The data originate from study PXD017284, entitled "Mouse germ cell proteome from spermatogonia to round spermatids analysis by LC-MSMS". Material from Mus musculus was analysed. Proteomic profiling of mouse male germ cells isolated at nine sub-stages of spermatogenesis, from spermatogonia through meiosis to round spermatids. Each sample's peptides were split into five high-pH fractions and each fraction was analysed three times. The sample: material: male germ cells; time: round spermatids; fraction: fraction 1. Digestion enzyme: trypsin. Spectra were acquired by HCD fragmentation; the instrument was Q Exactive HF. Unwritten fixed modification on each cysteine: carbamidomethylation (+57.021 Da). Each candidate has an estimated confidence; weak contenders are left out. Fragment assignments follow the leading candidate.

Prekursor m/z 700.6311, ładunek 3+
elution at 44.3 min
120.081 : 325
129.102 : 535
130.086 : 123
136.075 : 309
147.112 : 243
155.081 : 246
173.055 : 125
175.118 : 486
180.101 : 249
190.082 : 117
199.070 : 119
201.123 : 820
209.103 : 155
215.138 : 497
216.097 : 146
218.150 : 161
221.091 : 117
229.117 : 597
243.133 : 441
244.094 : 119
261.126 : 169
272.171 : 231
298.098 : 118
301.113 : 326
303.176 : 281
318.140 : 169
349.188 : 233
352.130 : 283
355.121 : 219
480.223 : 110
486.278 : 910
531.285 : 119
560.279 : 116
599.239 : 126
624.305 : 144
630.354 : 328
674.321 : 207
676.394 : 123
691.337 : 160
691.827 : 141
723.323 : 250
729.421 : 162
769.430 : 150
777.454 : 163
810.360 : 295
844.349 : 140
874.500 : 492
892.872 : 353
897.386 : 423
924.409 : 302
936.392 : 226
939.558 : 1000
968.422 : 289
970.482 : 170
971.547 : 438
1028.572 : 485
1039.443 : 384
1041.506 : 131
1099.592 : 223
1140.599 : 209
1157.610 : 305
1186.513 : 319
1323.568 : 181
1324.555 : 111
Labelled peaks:
y1 +R	175.118
y2 +Q	303.176
y4 +QE	560.279
y5 +N	674.321
y7 +SY	924.409
y8 +N(+0.98)	1039.443
y9 +F	1186.513
y10 +H	1323.568
y13^2+ +GFC	844.349
y14^2+ +P	892.872
y15^2+ +S	936.392
b2 +VE	229.117
a2	201.123
int. PGFCH	599.239
immonium F	120.081
immonium Y	136.075
Ranking:
1) VESPGFCHFN(+0.98)SYNQEQR, probability 99%
Calculated monoisotopic mass: 2098.8803 Da
Mass error: -4.2 ppm
Share of listed intensity explained: 29%
Cleavages seen: 11 of 16
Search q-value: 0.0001
From protein: Protein maelstrom homolog (Mael, Q8BVN9)
Species: Mus musculus
Order taken from the database: V1-E2, G5-C7, S11-Y12, Q14-E15